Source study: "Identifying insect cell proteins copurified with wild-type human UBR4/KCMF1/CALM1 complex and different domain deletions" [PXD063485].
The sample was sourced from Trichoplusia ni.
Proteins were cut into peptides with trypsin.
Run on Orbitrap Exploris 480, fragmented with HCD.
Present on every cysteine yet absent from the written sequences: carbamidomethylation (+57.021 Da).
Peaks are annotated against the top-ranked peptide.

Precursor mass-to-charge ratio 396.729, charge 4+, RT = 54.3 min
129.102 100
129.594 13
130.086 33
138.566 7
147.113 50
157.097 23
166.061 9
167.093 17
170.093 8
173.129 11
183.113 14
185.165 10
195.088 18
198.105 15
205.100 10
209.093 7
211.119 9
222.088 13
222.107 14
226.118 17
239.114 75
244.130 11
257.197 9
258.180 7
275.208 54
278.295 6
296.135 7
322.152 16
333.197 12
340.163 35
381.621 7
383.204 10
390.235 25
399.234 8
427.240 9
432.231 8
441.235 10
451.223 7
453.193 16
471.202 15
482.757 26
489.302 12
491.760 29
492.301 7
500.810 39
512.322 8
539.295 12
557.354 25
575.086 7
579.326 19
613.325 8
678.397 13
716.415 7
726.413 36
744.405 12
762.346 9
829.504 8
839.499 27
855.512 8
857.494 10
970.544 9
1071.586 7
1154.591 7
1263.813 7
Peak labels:
129.102 y1-H2O+
129.594 y2-NH3++
130.086 y1-NH3+
147.113 y1+
211.119 a2+
239.114 b2+
244.130 DK internal
257.197 y2-H2O+
258.180 y2-NH3+
275.208 y2+
322.152 b3-H2O+
340.163 b3+
390.235 y3+
399.234 LRE internal
427.240 b7++
453.193 b4-H2O+
471.202 b4+
482.757 b8-H2O++
489.302 y4+
491.760 b8++
492.301 y8-NH3++
500.810 y8++
512.322 ILRE internal
539.295 b9-H2O++
557.354 y9++
Peptide matches:
- THTMILRELVDKK - 0.99
Modifications: none
Chemical formula: C69H122N20O20S
Monoisotopic mass: 1582.8865 Da
Cleavages seen: 10 of 12
Neutral mass: 1582.887 Da
Residues the ladder does not order: T1-H2, L6-R7